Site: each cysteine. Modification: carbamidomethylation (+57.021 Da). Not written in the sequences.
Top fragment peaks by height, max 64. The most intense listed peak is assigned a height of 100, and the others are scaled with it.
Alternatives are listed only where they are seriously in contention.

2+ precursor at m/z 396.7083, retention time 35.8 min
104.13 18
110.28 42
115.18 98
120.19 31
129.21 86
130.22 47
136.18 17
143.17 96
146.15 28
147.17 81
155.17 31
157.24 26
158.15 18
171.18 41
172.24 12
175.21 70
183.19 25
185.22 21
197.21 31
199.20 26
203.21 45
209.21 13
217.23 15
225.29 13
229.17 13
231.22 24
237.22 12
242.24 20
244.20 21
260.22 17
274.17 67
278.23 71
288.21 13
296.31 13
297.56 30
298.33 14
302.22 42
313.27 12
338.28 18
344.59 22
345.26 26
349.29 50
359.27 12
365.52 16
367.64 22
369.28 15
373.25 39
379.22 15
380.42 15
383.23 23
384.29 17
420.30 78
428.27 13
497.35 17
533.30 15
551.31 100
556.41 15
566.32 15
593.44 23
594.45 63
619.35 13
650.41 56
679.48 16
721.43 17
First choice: AAVMAAMK, probability 99%
Modifications: none
Monoisotopic mass: 791.4034 Da
Matched intensity: 42%
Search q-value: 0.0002
Order not shown by the fragments: none
Peak annotations: y1 147.17 | y2 278.23 | y3 349.29 | y4 420.30 | y5 551.31 | y6 650.41 | y7 721.43 | b2 143.17 | b3 242.24 | b4 373.25 | y1-H2O 129.21 | y2-H2O 260.22 | b6-H2O 497.35 | a2 115.18 | Imm-M 104.13

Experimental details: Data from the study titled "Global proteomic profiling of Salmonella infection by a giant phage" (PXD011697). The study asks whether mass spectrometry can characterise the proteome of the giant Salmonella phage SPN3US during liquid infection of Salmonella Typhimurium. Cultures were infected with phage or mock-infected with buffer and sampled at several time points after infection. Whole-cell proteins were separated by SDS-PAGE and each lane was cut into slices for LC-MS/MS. Cells pelleted, boiled in SDS buffer, separated on 12% SDS-PAGE, each lane cut into six slices, reduced (TCEP), alkylated (iodoacetamide), trypsin digested in gel; HPLC-ESI-MS/MS on Orbitrap Fusion Lumos. Experimental condition: organism: Salmonella enterica serovar Typhimurium; material: cells; medium: M9CA medium with glucose. Digestion was done with trypsin. MS used: Orbitrap Fusion Lumos. Low-resolution MS/MS; allow 0.5 m/z on fragment masses.